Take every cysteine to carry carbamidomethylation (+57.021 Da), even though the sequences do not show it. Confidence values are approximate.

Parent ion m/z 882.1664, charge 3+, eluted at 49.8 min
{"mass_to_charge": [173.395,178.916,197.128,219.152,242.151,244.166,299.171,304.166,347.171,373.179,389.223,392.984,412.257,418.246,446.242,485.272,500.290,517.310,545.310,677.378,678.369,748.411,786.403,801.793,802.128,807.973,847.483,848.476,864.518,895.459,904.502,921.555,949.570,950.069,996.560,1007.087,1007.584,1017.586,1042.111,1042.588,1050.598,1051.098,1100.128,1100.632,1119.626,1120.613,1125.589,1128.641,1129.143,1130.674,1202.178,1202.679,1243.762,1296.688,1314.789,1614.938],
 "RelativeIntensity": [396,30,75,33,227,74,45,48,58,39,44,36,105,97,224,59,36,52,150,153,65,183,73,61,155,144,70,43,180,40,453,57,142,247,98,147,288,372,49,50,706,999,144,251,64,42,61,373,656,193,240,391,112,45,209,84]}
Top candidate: AAVFGVSDGLLSNVALILGVAGAHPAPK
Chance of being right: 99%
Modifications: none; Chemical formula: C121H198N32O34; Calculated mass: 2643.4748 Da; Matched intensity: 84%; Taxon: Ferrimicrobium acidiphilum; Observed mass: 2643.477 Da
Assigned peaks: 242.151 is b3+, 244.166 is y2+, 299.171 is internal-VAGA, 304.166 is internal-VFG, 389.223 is b4+, 412.257 is y4+, 418.246 is a5+, 446.242 is b5+, 545.310 is b6+, 677.378 is y7+, 748.411 is y8+, 801.793 is y25+++, 802.128 is y25+++ isotope, 807.973 is y17++, 847.483 is y9+, 864.518 is y18++, 904.502 is y10+, 949.570 is y20++, 950.069 is y20++ isotope, 1007.087 is y21++, 1007.584 is y21++ isotope, 1017.586 is y11+, 1050.598 is y22++, 1051.098 is y22++ isotope, 1100.128 is y23++, 1100.632 is y23++ isotope, 1128.641 is y24++, 1129.143 is y24++ isotope, 1130.674 is y12+, 1202.178 is y25++, 1202.679 is y25++ isotope, 1243.762 is y13+, 1314.789 is y14+, 1614.938 is y17+

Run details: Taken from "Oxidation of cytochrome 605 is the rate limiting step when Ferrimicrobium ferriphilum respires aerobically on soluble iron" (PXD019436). The biological source of the sample is Ferrimicrobium acidiphilum DSM 19497. The sample: run type: fraction series; strain: DSM 19497; material: cells; fraction: basic reverse phase fraction 10. Protein digestion was performed with trypsin. Mass spectrometer Orbitrap Fusion, fragmentation HCD.